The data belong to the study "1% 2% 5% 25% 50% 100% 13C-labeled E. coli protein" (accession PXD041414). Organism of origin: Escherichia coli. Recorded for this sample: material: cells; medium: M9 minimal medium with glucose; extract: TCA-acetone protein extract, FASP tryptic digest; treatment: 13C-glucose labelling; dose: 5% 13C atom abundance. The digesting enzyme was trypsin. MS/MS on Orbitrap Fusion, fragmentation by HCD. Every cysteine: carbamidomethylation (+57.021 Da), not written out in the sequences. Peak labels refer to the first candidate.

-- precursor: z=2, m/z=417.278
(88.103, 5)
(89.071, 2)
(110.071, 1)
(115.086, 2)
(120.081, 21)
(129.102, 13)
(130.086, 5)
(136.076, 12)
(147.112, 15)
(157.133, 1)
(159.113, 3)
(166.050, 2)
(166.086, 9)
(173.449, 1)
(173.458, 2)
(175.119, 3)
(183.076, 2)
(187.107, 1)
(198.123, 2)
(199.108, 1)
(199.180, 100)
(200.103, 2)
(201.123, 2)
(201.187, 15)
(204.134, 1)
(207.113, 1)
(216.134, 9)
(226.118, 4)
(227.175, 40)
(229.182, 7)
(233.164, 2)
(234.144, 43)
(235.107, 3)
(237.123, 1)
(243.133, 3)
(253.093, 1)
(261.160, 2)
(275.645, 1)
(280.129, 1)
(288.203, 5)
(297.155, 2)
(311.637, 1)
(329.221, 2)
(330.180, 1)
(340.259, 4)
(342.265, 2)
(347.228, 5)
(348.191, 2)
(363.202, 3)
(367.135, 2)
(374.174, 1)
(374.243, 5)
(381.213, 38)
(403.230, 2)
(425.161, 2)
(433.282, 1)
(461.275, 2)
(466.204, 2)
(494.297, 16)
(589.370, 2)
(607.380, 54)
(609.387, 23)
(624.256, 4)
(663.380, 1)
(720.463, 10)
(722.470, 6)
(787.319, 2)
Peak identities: y1 = 147.112; y2 = 234.144; y3 = 347.228; y5 = 607.380; y6 = 720.463; b2 = 227.175; b3 = 374.243; y1-H2O = 129.102; y1-NH3 = 130.086; y2-H2O = 216.134; y3-H2O = 329.221; y5-H2O = 589.370; a2 = 199.180; internal LS = 201.123; internal LF-CO = 233.164; internal LF = 261.160; internal FILS = 461.275; Imm-F = 120.081
First choice: LLFILSK
Confidence: 0.50
Other contenders: IIFLISK, probability 0.50
Precursor neutral mass: 832.541 Da